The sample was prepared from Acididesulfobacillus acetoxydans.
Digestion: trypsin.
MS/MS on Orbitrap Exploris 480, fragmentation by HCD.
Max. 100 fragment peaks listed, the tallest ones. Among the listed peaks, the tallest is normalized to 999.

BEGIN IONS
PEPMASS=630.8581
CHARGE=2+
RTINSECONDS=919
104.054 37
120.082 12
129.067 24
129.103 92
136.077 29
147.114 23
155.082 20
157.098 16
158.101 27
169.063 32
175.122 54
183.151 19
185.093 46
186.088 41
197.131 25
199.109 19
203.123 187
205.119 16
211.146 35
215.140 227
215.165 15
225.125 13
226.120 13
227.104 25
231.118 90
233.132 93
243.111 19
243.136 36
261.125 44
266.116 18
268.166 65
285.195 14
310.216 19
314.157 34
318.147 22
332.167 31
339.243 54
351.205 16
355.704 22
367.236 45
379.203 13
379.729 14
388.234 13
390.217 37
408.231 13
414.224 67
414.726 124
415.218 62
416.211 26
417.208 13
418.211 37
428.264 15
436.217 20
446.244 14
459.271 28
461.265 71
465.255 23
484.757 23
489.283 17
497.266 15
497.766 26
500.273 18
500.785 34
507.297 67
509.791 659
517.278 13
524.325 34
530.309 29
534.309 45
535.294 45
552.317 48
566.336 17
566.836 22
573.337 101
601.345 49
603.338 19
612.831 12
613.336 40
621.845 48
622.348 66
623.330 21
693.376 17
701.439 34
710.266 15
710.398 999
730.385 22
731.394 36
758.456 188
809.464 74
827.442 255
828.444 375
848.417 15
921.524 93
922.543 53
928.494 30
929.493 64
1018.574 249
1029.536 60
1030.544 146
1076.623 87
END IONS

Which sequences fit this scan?
EIPYGKGEVLR
Match probability: 0.99

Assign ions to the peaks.
509.79 is y9++ | 1018.57 is y9 | 215.14 is a2 | 758.46 is y7 | 573.34 is y5 | 921.52 is y8 | 461.27 is y8++ | 622.35 is parent-NH3++ | 175.12 is y1 | 621.85 is parent-H2O++ | 535.29 is b10-NH3++ | 243.14 is b2 | 500.79 is y9-H2O++ | 701.44 is y6 | 136.08 is imm(Y) | 566.84 is y10++ iso1 | 318.15 is internal PYG | 566.34 is y10++ | 379.73 is y7++ | 446.24 is internal PYGK | 225.13 is b2-H2O
Looks chimeric with: MVTTPEAAAAAAR [z=2] - 231.12 is b2 | 332.17 is b3 | 388.23 is y4 | 459.27 is y5 | 530.31 is y6 | 601.35 is y7 | 730.39 is y8 | 827.44 is y9 | 928.49 is y10 | 1029.54 is y11